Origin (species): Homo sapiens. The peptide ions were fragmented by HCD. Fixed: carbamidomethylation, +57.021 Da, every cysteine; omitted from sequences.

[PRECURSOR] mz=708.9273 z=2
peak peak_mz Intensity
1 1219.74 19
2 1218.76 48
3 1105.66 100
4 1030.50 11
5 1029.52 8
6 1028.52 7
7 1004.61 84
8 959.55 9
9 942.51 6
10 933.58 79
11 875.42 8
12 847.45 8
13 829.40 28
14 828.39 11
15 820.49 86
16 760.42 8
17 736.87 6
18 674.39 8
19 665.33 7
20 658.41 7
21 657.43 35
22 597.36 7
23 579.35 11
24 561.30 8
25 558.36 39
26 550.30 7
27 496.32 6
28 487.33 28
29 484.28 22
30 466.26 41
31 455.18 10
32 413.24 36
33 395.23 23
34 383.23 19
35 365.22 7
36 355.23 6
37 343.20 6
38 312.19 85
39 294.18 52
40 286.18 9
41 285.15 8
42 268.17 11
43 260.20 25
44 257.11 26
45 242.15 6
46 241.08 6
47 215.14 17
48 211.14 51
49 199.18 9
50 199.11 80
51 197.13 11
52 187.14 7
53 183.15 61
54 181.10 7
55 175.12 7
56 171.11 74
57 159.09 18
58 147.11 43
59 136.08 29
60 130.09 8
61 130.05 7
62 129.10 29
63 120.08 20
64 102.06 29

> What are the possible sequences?
TPLTALYVANLIK
Match probability: 99%
Alternative assignments: none found

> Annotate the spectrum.
129.10	y1-H2O
130.09	y1-NH3
136.08	immonium Y
147.11	y1
171.11	a2
181.10	b2-H2O
183.15	internal-PL-CO
187.14	internal-LT-CO
197.13	internal-LT-H2O
199.11	b2
211.14	internal-PL
215.14	internal-LT
260.20	y2
268.17	internal-LTA-H2O
285.15	internal-VAN
286.18	internal-LTA
294.18	b3-H2O
312.19	b3
383.23	internal-PLTA
395.23	b4-H2O
413.24	b4
466.26	b5-H2O
484.28	b5
487.33	y4
496.32	internal-PLTAL
558.36	y5
579.35	b6-H2O
597.36	b6
657.43	y6
658.41	y12^2
760.42	b7
820.49	y7
933.58	y8
1004.61	y9
1105.66	y10
1218.76	y11

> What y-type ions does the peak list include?
y1, y2, y4, y5, y6, y7, y8, y9, y10, y11 and y12.